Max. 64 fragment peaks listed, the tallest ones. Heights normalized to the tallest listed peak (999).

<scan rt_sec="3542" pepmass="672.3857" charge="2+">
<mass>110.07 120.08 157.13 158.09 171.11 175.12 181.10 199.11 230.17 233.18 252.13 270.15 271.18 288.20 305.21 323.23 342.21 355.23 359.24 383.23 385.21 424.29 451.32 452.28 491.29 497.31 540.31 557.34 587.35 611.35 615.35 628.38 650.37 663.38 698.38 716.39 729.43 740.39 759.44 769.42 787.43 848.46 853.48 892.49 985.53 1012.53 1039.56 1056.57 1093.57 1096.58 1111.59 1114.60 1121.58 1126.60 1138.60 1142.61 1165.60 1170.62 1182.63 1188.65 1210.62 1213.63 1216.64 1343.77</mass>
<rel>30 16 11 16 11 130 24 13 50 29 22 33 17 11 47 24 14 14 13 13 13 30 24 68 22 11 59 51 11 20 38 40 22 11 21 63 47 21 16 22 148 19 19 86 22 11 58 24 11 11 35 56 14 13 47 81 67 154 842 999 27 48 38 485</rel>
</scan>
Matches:
1. [+304.2071]-FYTAPTAIR [0.99]
Modified residues: a TMTpro tag on the N-terminus
Molecular formula: C57[13C]7H99N13[15N]2O16
Share of listed intensity explained: 36%
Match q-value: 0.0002
Species: Rattus norvegicus
Neutral mass: 1342.757 Da
Order taken from the database: P5-T6
Annotated peaks:
  120.08 Imm-F
  158.09 y1-NH3
  175.12 y1
  252.13 int TAP-H2O
  270.15 int TAP
  271.18 y2-NH3
  288.20 y2
  305.21 cleaved tag
  342.21 y3-NH3
  359.24 y3
  383.23 int PTAI
  424.29 a1
  452.28 b1
  540.31 y5-NH3
  557.34 y5
  587.35 a2
  611.35 y6-NH3
  615.35 b2
  628.38 y6
  663.38 parent-H2O++
  698.38 b3-H2O
  716.39 b3
  729.43 y7
  759.44 a4
  769.42 b4-H2O
  787.43 b4
  892.49 y8
  985.53 b6
  1056.57 b7
  1343.77 parent

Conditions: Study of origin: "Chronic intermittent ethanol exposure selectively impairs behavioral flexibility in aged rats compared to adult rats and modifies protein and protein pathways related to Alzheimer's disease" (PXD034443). Taxon: Rattus norvegicus. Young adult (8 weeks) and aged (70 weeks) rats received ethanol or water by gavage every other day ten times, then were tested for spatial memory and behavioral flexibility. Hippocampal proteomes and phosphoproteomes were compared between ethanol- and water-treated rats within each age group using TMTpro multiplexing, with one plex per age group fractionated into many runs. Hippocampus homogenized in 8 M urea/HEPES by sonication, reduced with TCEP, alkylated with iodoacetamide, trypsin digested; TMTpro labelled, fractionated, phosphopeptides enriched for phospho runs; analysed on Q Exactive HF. Sample details: material: hippocampus; time: young adult (8 weeks old at start); tmt mix: ethanol gavage and water gavage rats; fraction: 13. The peptides result from digestion with trypsin. The measurements were made on Q Exactive HF.